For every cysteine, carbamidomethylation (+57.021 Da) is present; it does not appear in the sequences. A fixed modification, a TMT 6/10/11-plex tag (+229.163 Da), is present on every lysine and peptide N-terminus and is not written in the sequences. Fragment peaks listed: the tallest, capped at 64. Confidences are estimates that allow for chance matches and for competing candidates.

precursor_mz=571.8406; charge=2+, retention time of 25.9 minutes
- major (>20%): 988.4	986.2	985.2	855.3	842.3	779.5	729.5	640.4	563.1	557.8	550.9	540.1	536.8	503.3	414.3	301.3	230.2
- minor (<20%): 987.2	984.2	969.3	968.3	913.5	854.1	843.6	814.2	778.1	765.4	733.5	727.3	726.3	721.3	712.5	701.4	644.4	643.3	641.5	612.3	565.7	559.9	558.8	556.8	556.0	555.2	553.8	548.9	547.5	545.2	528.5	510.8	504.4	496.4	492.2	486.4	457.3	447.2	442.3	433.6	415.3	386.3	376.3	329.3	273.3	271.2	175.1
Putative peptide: AIPESQIR
Confidence in the match: 99%
Error: +0.7 ppm | Explained intensity: 47% | Bond coverage: 6 of 7 | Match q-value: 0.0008 | From protein: Gem-associated protein 4 (GEMIN4, P57678) | Protein positions: 470-477 | Order taken from the database: P3-E4
Interpreted peaks:
  729.5 y_6
  414.3 b_2
  563.1 precursor-H2O²⁺
  503.3 y_4
  640.4 b_4
  301.3 b_1
  855.3 b_6
  842.3 y_7
  386.3 a_2
  273.3 a_1
  504.4 y_4+i
  727.3 b_5
  175.1 y_1
  641.5 b_4+i
  415.3 b_2+i
  271.2 y_2-NH3
  712.5 y_6-NH3
  486.4 y_4-NH3

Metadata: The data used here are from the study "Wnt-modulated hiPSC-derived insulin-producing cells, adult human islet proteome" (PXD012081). Source species: Homo sapiens. Recorded for this sample: run type: fraction series; material: hiPSC-derived pancreatic endocrine cells and adult pancreatic islets (mixed in TMT pool); extract: basic pH reversed-phase peptide fraction. Digestion enzyme: trypsin. MS2 spectra: CID, acquired on Orbitrap Fusion. Fragment masses are of low resolution, good to about 0.5 m/z.